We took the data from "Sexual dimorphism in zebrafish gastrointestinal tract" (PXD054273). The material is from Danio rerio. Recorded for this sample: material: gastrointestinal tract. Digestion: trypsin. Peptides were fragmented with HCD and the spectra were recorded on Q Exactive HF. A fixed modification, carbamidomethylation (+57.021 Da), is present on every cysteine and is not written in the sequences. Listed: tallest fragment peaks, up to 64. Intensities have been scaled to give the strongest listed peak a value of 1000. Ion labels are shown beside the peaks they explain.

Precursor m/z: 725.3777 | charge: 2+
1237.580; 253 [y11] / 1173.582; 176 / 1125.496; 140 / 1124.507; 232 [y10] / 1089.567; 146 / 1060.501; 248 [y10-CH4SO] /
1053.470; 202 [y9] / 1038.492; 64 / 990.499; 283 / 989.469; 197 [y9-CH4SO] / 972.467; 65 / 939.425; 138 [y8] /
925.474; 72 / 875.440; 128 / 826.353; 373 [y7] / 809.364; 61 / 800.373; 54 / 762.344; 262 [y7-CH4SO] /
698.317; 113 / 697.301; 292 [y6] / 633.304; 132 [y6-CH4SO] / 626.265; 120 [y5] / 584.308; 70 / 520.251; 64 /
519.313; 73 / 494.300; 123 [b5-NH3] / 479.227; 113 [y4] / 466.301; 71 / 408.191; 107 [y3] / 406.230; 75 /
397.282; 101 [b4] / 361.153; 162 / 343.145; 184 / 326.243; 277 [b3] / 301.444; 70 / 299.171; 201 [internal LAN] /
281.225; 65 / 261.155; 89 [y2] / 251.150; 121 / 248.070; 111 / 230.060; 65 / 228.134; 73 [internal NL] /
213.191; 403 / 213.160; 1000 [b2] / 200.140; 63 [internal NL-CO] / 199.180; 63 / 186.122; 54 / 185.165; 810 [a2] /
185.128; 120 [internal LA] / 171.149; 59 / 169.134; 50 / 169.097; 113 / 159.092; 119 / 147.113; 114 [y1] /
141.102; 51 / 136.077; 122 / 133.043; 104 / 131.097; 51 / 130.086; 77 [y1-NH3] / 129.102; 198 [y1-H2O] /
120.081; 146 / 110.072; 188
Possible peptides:
1. VILANLEAM[Oxidation]AM[Oxidation]NK (secure)
Mass error: +2.8 ppm; Cleavages seen: 11 of 12; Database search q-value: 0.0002; Source protein: Beta-hexosaminidase (hexb, A0A8M2BJ34); Protein positions: 200-212; Observed mass: 1448.741 Da